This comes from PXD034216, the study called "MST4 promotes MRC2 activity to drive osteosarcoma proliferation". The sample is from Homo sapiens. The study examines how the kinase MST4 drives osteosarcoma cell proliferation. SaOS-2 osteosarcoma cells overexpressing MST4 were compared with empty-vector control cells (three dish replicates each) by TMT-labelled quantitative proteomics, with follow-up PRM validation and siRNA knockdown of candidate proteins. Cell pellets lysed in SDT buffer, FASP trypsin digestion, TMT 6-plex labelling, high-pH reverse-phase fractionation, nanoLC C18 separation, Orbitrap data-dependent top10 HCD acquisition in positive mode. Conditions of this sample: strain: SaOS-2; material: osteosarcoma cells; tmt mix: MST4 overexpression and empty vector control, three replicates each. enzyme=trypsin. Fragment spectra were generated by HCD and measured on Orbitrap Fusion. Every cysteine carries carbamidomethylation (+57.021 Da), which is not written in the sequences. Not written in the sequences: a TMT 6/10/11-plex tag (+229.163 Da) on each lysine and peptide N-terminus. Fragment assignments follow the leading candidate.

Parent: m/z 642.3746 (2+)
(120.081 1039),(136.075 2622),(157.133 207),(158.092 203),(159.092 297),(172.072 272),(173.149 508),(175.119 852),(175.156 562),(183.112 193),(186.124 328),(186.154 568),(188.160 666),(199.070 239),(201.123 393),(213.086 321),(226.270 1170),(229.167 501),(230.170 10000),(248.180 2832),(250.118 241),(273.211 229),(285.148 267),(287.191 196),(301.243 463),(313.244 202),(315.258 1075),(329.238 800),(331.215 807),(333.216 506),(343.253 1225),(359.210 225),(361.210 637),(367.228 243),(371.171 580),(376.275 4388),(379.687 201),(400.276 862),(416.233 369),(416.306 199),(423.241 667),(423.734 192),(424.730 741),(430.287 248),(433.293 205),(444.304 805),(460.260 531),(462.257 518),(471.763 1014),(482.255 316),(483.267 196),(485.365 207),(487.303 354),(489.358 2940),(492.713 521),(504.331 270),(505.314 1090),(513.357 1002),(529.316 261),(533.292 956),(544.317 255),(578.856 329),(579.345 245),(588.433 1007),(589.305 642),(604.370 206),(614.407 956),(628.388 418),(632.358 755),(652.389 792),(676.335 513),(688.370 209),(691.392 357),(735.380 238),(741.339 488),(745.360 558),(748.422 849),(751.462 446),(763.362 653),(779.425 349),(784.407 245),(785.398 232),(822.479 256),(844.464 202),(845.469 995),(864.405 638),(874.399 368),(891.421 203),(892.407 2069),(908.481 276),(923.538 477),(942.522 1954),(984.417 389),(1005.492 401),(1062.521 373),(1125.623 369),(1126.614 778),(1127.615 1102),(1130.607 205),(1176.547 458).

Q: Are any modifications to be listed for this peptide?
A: The answer is no.

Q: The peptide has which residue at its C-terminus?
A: Lysine, i.e. K.

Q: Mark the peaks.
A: y1 +K at 376.28; y2 +E at 505.31; y3 +F at 652.39; y4 +V at 751.46; y5 +A at 822.48; y6 +T at 923.54; b1 +M at 361.21; b2 +T at 462.26; b3 +A at 533.29; b4 +V at 632.36; b5 +F at 779.43; b6 +E at 908.48; y2-H2O at 487.30; y4-H2O(2+) at 367.23; a1 at 333.22; a4 at 604.37; imm(F) at 120.08; tag ion at 230.17

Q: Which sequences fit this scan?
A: MTAVFEK
Confidence in the match: very high, 99%

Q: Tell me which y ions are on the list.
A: y1, y2, y3, y4, y5 and y6.